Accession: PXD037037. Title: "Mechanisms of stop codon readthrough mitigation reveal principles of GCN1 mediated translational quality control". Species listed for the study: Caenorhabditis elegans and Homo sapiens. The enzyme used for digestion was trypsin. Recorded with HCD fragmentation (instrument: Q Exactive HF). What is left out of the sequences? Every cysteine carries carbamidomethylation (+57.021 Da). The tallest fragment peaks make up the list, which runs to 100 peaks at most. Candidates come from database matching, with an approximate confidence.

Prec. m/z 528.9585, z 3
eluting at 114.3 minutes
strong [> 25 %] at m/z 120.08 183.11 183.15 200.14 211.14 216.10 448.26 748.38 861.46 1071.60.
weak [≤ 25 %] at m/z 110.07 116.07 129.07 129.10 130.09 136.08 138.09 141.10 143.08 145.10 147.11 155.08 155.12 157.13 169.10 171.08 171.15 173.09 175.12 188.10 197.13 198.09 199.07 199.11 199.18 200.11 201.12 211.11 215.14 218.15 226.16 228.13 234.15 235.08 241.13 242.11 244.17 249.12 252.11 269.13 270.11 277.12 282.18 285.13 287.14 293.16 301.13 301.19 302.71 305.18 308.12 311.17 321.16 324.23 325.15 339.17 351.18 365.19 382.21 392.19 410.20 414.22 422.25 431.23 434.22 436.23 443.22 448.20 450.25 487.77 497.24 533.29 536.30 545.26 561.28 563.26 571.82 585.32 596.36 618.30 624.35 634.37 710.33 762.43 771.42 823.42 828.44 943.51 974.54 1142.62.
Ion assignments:
y1+	147.11
y2+	244.17
y3+	301.19
y4+	448.26
y5+	585.32
y5++	293.16
y6+	748.38
y7+	861.46
y7++	431.23
y8+	974.54
y8++	487.77
y9+	1071.60
y9++	536.30
y10+	1142.62
y10++	571.82
b2+	228.13
b4+	443.22
y1-H2O+	129.10
y1-NH3+	130.09
y2-H2O+	226.16
b2-NH3+	211.11
b3-NH3+	325.15
b5-NH3+	497.24
a2+	200.14
int(AP-CO)	141.10
int(TA-CO)	145.10
int(GP)	155.08
int(AP)	169.10
int(TA)	173.09
int(PI-CO)	183.15
int(NT-CO)	188.10
int(NT-H2O)	198.09
int(PI)	211.14
int(NT)	216.10
int(NTA-H2O)	269.13
int(API)	282.18
int(HF)	285.13
int(NTA)	287.14
int(YH)	301.13
int(PIL)	324.23
int(LYH)	414.22
int(YHF)	448.20
int(LYHF)	561.28
int(PILYH)	624.35
int(PILYHF)	771.42
imm H	110.07
imm F	120.08
imm Y	136.08
Matches: {"NLNTAPILYHFGPK": 0.99}
Elemental formula: C75H113N19O19
Calculated mass: 1583.8460 Da
Precursor mass error: +4.8 ppm
Share of listed intensity explained: 71%
Protein match: Probable dolichyl-diphosphooligosaccharide--protein glycosyltransferase subunit 3 (ZK686.3, P34669)
Location: 120-133
Species: Caenorhabditis elegans
Precursor neutral mass: 1583.854 Da